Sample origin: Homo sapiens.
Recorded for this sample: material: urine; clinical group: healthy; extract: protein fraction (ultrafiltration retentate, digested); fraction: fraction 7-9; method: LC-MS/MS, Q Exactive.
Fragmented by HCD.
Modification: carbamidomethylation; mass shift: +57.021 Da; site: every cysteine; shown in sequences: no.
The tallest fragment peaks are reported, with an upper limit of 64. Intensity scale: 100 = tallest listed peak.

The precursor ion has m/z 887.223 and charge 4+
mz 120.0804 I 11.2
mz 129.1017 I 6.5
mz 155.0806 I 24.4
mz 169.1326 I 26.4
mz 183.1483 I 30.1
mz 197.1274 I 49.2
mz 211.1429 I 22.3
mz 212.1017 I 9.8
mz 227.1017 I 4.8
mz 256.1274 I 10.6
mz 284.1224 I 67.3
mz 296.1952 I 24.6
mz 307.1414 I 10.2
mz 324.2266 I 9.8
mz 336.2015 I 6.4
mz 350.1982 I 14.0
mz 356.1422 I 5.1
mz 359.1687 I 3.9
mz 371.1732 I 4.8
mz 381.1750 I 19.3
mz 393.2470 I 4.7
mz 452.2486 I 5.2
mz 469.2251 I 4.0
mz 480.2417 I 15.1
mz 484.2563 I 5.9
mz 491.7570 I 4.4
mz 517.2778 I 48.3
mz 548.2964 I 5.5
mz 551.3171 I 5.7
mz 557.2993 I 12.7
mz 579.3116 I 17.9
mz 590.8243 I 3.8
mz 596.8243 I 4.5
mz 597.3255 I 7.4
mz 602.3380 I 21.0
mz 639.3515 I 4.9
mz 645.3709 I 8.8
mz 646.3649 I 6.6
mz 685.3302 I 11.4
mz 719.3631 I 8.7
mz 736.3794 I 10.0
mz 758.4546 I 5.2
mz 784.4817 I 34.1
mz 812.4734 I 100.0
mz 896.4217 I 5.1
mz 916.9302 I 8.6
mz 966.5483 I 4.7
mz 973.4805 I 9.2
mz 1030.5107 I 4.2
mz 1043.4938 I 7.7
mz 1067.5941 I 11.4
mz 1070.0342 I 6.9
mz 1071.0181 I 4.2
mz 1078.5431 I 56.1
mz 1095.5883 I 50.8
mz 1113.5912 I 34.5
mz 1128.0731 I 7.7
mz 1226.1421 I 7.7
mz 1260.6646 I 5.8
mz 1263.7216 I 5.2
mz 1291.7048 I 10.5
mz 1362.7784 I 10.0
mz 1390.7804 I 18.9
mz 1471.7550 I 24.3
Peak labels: 307.1414: y2 +CK, 517.2778: y4 +PL, 645.3709: y5 +K, 758.4546: y6 +L, 1113.5912: y9 +PEE, 557.2993: y9++, 1260.6646: y10 +F, 1471.7550: y12 +PN, 736.3794: y12++, 916.9302: y15++ +CSN, 973.4805: y16++ +L, 1078.5431: y18++ +PI, 719.3631: y18+++, 1128.0731: y19++ +V, 1226.1421: y21++ +PV, 602.3380: b5, 350.1982: b6++ +P, 812.4734: b7 +I, 966.5483: b9 +PG, 1095.5883: b10 +E, 548.2964: b10++, 596.8243: b11++ +P, 1291.7048: b12 +V, 1390.7804: b13 +V, 129.1017: y1-H2O, 1070.0342: y18-NH3++, 784.4817: a7, 1067.5941: a10, 1263.7216: a12, 1362.7784: a13, 155.0806: int(PG), 169.1326: int(PV-CO), 183.1483: int(PI-CO), 197.1274: int(PV), 211.1429: int(PI), 212.1017: int(NP), 227.1017: int(EP), 284.1224: int(PGE), 296.1952: int(PVV), 324.2266: int(PIL), 356.1422: int(PEE), 359.1687: int(PNF), 371.1732: int(PLC), 381.1750: int(PGEP), 393.2470: int(PVVP), 469.2251: int(PEEL), 480.2417: int(PGEPV), 484.2563: int(PILC), 579.3116: int(PGEPVV), 597.3255: int(PEELK), 685.3302: int(PILCSN), 120.0804: F immonium
Peptide: LRNFAPIPGEPVVPILCSNPNFPEELKPLCK [near certain, 99%]
PTMs: only the fixed ones
Chemical formula: C162H257N41O44S2
Theoretical neutral mass: 3544.8575 Da
Explained intensity: 93%
Protein match: Guanylin (GUCA2A, Q02747)
Location: 53-83
Observed mass: 3544.863 Da